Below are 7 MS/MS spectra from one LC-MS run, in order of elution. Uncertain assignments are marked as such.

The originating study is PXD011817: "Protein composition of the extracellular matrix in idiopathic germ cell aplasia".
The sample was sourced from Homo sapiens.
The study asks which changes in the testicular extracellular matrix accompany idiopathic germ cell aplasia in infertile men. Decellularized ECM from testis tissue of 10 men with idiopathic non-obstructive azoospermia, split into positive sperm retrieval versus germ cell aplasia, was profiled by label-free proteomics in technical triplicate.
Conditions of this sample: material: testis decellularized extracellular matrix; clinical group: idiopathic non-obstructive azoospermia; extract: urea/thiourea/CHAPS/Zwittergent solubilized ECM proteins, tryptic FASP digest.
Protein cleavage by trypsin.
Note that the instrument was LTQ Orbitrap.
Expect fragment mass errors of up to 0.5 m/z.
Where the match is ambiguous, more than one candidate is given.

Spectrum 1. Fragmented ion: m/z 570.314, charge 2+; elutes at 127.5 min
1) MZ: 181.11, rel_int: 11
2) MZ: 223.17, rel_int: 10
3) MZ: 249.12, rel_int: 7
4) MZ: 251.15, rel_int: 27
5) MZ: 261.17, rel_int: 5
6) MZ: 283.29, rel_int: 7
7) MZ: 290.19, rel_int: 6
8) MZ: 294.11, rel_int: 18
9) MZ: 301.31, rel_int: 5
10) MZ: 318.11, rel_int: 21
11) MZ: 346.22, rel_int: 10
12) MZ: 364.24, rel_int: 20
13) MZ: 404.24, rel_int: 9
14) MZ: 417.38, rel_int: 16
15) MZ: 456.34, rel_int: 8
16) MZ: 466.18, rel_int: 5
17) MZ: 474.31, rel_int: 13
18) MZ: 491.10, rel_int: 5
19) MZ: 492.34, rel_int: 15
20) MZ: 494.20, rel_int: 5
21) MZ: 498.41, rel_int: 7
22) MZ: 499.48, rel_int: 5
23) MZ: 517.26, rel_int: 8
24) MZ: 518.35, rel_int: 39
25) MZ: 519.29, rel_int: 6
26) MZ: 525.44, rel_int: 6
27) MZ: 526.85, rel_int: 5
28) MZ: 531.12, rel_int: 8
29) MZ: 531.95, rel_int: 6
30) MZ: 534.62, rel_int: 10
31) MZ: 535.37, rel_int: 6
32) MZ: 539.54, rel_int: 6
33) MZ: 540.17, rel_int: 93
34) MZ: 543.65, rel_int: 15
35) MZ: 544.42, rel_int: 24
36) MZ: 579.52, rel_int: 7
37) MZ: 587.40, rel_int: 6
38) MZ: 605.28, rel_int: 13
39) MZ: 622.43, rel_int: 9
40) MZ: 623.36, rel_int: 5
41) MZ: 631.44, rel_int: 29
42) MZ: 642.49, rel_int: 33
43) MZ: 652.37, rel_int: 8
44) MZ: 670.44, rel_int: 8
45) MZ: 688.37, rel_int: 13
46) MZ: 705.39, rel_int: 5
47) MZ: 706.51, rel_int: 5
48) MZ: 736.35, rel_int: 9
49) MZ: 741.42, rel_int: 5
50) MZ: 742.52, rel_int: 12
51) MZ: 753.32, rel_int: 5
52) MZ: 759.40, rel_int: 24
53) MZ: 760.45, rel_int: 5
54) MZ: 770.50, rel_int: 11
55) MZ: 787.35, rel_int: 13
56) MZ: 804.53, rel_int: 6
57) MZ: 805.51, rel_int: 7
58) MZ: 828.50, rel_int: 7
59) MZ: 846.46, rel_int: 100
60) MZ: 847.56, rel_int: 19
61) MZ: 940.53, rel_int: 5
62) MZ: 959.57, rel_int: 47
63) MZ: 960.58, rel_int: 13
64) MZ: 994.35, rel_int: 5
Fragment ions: {"261.17": "y2+", "318.11": "y3+", "417.38": "y4+", "518.35": "y5+", "631.44": "y6+", "759.40": "y7+", "846.46": "y8+", "959.57": "y9+", "181.11": "b1+", "294.11": "b2+", "622.43": "b5+", "741.42": "y7-H2O+", "742.52": "y7-NH3+", "828.50": "y8-H2O+", "492.34": "b4-NH3+", "605.28": "b5-NH3+", "705.39": "b6-H2O+", "804.53": "b7-H2O+", "805.51": "b7-NH3+", "519.29": "y5+ iso1", "623.36": "b5+ iso1", "760.45": "y7+ iso1", "847.56": "y8+ iso1", "960.58": "y9+ iso1"}
Match: (carb)-HLSQLTVGNK
Confidence: probable
Molecular formula: C48H82N16O16
Intensity explained: 49%
Bond coverage: 8 of 9
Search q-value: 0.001

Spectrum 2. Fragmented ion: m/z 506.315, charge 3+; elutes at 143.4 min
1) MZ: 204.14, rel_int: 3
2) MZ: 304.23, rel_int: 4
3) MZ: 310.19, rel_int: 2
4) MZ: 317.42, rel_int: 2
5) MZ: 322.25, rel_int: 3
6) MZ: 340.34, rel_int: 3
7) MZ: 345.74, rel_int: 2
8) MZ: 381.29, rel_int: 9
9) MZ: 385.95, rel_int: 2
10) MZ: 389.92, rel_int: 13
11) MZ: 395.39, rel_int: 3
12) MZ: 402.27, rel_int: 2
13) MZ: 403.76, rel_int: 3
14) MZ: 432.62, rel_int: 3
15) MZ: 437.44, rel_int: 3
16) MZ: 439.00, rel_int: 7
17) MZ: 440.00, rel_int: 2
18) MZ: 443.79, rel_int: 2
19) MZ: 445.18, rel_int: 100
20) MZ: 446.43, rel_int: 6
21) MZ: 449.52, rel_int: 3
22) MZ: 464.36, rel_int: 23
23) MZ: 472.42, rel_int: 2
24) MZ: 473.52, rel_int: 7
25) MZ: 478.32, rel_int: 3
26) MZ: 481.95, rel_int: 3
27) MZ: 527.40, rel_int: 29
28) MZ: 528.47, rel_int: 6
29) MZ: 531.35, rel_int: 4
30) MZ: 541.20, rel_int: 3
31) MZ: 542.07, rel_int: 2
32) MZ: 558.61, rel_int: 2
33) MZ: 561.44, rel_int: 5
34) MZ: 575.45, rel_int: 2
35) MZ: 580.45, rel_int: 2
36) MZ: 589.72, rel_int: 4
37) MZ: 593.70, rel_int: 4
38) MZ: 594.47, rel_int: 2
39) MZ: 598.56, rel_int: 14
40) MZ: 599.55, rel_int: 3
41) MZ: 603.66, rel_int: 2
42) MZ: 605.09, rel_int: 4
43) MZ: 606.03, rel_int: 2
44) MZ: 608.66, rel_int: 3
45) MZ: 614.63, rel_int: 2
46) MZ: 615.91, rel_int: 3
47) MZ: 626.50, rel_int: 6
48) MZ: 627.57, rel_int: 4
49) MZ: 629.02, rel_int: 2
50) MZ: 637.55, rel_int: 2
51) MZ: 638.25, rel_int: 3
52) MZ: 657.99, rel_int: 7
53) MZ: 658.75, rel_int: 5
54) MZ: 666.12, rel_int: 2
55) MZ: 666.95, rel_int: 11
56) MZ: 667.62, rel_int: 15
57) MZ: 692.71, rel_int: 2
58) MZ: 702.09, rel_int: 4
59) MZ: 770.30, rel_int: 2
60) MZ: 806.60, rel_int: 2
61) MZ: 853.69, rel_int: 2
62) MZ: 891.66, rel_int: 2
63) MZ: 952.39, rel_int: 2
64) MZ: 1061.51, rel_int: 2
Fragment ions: {"527.40": "y5+", "626.50": "y6+", "598.56": "y11++", "666.95": "y12++", "445.18": "y12+++", "322.25": "b3+", "389.92": "b7++", "304.23": "b3-H2O+", "528.47": "y5+ iso1"}
Match: AIHN(deam)KVNIVPVIAK
Confidence: probable
Alternatives: AIHNKVN(deam)IVPVIAK [outside chance]
These differ only in where the modification sits.
Molecular formula: C70H121N19O18
Intensity explained: 49%
Bond coverage: 5 of 13

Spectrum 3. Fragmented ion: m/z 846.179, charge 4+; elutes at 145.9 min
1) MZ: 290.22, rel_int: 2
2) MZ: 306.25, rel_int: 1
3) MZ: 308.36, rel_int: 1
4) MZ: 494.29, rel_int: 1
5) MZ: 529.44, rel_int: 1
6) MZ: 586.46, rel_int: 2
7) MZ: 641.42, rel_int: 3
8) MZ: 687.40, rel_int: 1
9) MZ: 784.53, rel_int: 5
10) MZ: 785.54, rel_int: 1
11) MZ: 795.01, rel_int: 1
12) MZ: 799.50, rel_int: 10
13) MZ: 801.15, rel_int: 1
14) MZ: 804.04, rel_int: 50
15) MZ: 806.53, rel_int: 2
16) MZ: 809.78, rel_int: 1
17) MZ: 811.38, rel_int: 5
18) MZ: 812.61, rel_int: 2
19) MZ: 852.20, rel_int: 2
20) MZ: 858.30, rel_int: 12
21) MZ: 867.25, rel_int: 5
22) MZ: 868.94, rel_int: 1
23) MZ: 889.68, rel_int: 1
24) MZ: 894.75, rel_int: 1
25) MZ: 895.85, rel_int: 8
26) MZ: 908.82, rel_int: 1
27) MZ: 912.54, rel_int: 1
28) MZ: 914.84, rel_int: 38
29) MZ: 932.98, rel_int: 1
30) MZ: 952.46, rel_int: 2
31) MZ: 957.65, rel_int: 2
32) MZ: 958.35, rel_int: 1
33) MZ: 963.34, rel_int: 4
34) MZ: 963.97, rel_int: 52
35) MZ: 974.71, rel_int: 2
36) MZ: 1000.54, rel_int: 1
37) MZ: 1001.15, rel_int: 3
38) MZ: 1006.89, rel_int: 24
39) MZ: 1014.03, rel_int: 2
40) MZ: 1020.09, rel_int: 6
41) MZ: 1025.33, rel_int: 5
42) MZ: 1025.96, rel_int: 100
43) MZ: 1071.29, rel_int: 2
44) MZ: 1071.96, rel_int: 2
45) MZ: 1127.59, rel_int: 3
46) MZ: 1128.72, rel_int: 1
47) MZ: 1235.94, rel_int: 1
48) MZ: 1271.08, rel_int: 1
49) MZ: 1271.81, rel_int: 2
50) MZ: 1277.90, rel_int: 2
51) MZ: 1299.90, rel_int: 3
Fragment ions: {"784.53": "y8+", "1127.59": "y13+", "895.85": "y29+++", "914.84": "y30+++", "963.97": "y31+++", "1006.89": "y32+++", "641.42": "b6+", "811.38": "b8+", "1299.90": "b28++", "290.22": "b3-H2O+", "1025.96": "y33+++ or b21-H2O++", "785.54": "y8+ iso1", "1128.72": "y13+ iso1"}
Match: GLHGEFGLP(ox)GPAGPRGERGPP(ox)GESGAAGPTGPIGSR
Confidence: uncertain

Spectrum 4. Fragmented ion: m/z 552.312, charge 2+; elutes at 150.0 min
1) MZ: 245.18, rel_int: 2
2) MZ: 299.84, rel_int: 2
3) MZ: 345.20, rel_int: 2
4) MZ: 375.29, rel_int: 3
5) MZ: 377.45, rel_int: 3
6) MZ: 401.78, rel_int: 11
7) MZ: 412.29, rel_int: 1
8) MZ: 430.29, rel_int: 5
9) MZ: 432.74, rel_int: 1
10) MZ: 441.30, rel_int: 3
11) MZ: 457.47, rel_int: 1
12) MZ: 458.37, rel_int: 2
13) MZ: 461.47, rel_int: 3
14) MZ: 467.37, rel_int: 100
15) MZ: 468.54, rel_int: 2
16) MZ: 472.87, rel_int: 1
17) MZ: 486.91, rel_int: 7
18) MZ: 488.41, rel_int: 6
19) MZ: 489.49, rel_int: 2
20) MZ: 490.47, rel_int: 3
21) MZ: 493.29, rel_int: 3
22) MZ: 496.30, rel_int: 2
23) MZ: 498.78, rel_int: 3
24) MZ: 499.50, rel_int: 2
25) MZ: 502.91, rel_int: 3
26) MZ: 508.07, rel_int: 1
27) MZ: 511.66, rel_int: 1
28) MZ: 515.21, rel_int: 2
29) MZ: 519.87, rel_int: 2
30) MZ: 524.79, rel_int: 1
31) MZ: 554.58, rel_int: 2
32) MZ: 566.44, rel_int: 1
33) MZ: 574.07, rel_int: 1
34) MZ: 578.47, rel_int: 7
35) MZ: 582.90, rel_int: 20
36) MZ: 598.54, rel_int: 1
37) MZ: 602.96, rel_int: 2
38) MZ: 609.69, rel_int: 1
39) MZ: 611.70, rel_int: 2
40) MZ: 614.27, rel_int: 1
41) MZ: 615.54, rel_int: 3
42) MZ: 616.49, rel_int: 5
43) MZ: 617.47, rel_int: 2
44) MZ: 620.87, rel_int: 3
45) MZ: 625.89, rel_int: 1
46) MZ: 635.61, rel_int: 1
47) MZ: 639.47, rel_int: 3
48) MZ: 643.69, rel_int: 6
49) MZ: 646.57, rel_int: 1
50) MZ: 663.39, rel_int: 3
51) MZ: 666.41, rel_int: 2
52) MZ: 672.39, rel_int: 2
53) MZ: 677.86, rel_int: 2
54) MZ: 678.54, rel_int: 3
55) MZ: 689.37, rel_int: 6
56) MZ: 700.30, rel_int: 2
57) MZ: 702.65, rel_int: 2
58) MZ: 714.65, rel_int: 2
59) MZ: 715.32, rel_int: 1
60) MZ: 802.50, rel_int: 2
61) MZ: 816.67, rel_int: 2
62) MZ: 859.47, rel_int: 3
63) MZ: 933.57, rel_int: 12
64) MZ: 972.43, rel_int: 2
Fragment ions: none
Match: no confident match

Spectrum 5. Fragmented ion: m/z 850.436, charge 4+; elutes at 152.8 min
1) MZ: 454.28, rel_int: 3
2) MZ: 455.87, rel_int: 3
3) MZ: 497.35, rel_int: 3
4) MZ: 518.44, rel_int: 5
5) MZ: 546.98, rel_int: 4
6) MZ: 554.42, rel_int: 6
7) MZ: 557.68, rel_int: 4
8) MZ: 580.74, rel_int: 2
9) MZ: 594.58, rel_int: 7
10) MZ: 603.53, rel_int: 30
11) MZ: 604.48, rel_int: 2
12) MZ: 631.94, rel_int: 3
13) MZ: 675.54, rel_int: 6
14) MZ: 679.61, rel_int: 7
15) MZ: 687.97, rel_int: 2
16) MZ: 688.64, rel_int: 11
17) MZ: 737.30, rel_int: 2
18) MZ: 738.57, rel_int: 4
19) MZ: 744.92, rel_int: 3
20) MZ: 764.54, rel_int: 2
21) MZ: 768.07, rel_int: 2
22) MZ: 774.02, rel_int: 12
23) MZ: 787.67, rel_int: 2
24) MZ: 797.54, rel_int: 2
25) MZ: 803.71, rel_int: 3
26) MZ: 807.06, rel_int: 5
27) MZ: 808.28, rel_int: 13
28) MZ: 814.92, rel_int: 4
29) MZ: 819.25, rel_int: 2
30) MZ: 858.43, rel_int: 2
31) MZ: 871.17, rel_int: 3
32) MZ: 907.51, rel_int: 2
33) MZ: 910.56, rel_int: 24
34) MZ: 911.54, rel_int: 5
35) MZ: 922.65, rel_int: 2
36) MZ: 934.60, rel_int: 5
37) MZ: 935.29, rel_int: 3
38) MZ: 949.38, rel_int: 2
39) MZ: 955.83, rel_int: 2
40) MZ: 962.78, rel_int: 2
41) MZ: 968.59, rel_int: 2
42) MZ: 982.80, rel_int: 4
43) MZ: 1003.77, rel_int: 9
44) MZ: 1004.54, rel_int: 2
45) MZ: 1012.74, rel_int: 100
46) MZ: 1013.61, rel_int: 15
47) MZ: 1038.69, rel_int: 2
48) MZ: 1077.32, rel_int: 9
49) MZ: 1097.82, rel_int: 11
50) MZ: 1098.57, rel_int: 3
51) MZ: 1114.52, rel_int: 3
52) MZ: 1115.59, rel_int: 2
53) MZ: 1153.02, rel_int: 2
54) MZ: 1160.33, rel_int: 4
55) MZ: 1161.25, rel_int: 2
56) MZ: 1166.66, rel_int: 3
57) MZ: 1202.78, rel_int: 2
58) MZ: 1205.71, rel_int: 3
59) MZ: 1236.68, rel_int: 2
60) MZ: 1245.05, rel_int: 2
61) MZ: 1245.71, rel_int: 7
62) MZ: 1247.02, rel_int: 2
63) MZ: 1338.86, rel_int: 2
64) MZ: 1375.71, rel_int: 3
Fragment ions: {"910.56": "y8+", "1114.52": "y10+", "1205.71": "b10+", "603.53": "b10++", "1012.74": "b17++", "1003.77": "b17-H2O++ or y26-H2O+++", "911.54": "y8+ iso1", "1115.59": "y10+ iso1"}
Match: LEEFC(cam)NLIGEDC(cam)LGLFIIFGM(ox)PGKPKDIR selected as M+1
Confidence: outside chance
Alternatives: LEEFC(cam)NLIGEDC(cam)LGLFIIFGMP(ox)GKPKDIR selected as M+1 [outside chance]; LEEFC(cam)N(deam)LIGEDC(cam)LGLFIIFGM(ox)PGKPKDIR [outside chance]

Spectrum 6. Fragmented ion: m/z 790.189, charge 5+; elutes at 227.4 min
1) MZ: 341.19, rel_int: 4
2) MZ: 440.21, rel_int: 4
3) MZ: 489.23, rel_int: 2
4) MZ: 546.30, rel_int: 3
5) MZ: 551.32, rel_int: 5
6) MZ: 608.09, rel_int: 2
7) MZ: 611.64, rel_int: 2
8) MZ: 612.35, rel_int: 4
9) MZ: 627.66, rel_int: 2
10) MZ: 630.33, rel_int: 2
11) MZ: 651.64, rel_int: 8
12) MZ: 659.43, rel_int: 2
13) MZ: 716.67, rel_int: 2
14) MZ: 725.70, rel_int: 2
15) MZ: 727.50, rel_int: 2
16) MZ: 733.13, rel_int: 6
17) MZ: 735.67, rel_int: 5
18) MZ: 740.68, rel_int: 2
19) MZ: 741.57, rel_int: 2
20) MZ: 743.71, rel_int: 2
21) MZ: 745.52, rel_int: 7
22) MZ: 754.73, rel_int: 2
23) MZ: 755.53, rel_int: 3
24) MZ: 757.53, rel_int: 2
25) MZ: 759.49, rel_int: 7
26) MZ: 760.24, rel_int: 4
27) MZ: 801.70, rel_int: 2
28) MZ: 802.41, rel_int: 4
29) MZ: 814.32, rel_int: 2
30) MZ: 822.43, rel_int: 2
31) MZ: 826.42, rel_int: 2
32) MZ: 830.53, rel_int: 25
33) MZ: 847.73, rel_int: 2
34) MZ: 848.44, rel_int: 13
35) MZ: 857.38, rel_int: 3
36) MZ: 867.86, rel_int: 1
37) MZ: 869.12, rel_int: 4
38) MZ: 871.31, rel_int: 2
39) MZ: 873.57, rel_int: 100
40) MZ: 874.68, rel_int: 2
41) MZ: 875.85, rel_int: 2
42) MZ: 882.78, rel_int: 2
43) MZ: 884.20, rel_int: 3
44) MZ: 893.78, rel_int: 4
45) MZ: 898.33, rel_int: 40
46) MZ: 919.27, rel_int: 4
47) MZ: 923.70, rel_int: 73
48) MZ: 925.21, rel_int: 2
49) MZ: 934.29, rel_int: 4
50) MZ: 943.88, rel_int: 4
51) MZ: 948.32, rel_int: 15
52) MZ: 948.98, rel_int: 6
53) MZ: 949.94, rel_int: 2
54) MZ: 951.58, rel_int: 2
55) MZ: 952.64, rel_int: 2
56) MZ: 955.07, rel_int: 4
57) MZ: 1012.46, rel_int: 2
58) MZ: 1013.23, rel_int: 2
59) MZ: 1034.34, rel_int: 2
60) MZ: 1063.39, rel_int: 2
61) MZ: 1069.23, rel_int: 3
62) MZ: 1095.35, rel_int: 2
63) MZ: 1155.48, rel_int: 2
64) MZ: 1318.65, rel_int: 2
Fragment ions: {"755.53": "y6+", "551.32": "y9++", "651.64": "y11++", "630.33": "b6+", "341.19": "b3-H2O+", "440.21": "b4-H2O+", "612.35": "b6-H2O+"}
Match: (carb)-DVTVTAIGIGDM(ox)FHEKHESENLYSIAC(cam)DKPQQVR
Confidence: outside chance

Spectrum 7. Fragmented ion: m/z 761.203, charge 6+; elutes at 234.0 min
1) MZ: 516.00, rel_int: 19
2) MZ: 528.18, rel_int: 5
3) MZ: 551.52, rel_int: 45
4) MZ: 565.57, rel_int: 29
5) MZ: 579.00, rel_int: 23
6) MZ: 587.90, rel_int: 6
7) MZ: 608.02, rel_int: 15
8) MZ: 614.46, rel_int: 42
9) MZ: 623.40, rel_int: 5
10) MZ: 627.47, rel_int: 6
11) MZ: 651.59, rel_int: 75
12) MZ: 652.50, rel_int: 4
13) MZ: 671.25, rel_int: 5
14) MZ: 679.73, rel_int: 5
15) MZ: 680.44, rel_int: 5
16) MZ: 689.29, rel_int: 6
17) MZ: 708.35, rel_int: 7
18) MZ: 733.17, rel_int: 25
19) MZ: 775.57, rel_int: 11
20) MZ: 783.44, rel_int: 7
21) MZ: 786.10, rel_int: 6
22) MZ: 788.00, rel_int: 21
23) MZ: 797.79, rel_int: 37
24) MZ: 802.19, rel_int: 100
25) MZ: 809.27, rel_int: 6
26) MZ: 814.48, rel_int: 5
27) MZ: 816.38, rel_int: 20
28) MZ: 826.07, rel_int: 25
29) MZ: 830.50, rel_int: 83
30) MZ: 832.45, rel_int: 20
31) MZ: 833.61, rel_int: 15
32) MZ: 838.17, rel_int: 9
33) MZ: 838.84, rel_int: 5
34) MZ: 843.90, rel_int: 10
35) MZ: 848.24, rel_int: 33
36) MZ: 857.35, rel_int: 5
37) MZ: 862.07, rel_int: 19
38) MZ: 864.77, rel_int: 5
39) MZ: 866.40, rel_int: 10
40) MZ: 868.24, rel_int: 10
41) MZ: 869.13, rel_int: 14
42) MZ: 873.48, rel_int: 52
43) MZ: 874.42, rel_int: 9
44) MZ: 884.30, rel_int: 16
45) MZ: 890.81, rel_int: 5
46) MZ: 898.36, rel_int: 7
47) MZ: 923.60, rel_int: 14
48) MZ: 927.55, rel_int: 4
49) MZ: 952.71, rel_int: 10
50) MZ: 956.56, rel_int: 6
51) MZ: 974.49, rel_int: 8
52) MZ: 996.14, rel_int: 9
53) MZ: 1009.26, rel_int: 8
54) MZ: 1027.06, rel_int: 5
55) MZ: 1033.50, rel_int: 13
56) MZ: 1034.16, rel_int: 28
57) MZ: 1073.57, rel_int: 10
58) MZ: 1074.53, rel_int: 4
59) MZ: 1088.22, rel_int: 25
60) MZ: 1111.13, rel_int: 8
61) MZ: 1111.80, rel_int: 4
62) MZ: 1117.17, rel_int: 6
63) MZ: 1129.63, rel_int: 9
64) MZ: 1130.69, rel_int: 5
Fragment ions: {"627.47": "y5+", "516.00": "y8++", "551.52": "y9++", "608.02": "y10++", "651.59": "y11++", "873.48": "b7+", "974.49": "b8+", "1073.57": "b9+", "996.14": "b26+++", "874.42": "b7+ iso1", "1074.53": "b9+ iso1"}
Match: (carb)-ALC(cam)DRDVTVTAIGIGDM(ox)FHEKHESENLYSIAC(cam)DKPQQVR
Confidence: outside chance